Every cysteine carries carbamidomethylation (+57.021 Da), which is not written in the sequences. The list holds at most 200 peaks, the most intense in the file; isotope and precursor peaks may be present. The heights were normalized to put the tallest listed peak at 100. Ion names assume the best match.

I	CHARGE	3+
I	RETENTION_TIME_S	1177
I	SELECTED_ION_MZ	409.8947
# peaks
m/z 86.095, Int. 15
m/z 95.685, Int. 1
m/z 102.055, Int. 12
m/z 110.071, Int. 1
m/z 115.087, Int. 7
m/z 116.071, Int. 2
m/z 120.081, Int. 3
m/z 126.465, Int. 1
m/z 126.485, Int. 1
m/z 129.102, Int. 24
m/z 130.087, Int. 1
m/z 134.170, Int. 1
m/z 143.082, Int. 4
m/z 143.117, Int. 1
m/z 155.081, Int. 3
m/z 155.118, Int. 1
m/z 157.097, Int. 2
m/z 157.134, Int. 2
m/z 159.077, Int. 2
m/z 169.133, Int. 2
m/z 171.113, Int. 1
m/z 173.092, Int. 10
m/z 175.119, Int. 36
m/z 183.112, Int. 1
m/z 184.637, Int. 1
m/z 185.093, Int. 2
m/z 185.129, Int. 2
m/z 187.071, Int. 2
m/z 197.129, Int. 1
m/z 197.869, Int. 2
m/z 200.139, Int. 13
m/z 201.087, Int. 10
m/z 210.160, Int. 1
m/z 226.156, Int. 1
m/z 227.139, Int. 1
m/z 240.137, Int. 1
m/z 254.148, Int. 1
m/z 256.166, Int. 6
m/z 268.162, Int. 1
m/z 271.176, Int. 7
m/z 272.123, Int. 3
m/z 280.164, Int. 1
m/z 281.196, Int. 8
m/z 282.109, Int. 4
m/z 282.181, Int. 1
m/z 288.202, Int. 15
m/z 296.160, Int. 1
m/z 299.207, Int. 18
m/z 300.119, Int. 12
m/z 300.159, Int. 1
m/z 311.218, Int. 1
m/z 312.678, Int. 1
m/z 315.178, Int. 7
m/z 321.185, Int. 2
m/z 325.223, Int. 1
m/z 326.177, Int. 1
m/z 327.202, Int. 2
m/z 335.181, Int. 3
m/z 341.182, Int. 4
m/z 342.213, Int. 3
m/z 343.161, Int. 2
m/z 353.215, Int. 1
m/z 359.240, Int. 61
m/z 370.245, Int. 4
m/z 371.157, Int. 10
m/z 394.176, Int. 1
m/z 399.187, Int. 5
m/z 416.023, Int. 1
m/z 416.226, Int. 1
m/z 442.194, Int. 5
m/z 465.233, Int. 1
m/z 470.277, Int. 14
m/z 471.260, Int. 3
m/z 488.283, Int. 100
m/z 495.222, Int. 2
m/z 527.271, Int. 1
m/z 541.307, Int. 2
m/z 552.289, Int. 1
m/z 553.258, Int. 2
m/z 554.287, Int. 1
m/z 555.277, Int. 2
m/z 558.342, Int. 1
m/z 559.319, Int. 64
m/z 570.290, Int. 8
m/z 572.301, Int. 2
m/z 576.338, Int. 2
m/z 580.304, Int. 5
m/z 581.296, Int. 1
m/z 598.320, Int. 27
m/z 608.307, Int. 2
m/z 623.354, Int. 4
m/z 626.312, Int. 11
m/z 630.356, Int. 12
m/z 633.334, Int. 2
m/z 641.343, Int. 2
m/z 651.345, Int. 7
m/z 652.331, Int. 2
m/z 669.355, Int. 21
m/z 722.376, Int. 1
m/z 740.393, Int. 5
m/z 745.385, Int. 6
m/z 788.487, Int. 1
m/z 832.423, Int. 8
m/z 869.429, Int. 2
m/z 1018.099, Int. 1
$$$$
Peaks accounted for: 488.283 y4, 559.319 y5, 359.240 y3, 175.119 y1, 598.320 b6, 669.355 b7, 299.207 b3, 288.202 y2, 86.095 Imm-L/I, 200.139 b2, 630.356 y6, 102.055 Imm-E, 300.119 int PSD, 371.157 int PSDA, 201.087 int AE, 173.092 int AE-CO, 281.196 b3-H2O, 271.176 y2-NH3, 651.345 b7-H2O, 115.087 int AA-CO, 745.385 y7, 442.194 int PSDAA, 399.187 int VPSD, 580.304 b6-H2O, 740.393 b8, 282.109 int PSD-H2O, 143.082 int AA, 272.123 int AAE, 342.213 y3-NH3, 471.260 y4-NH3, 335.181 b7++, 185.093 int PS, 343.161 int AAEA, 869.429 b9, 652.331 b7-NH3, 187.071 int DA, 157.134 int AL-CO, 159.077 int DA-CO, 169.133 int VP-CO, 541.307 y5-H2O, 157.097 int PS-CO, 185.129 int AL, 722.376 b8-H2O, 325.223 int KVP, 282.181 b3-NH3, 326.177 b7-H2O++, 581.296 b6-NH3, 183.112 b2-NH3, 465.233 y9++, 197.129 int VP, 280.164 y5++
Call: AKVPSDAAEALR
Probability: 0.95
Modifications: none | Elemental formula: C52H90N16O18 | Share of listed intensity explained: 78% | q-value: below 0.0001 | Protein: Rab GDP dissociation inhibitor (SMACR_01701, A0A8S9A132) | Location: 127-138 | Organism: Sordaria macrospora | Order not fixed by the main ion series: A1-K2, P4-S5

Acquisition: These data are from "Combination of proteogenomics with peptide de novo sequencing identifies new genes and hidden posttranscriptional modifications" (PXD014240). The sample comes from Sordaria macrospora. Recorded for this sample: strain: R19027 (wild type); genotype: wild type; genome: PRJNA391581; material: mycelium; time: 7 days; medium: BMM liquid medium; method: trypsin digestion, pH 8. Protein cleavage by trypsin.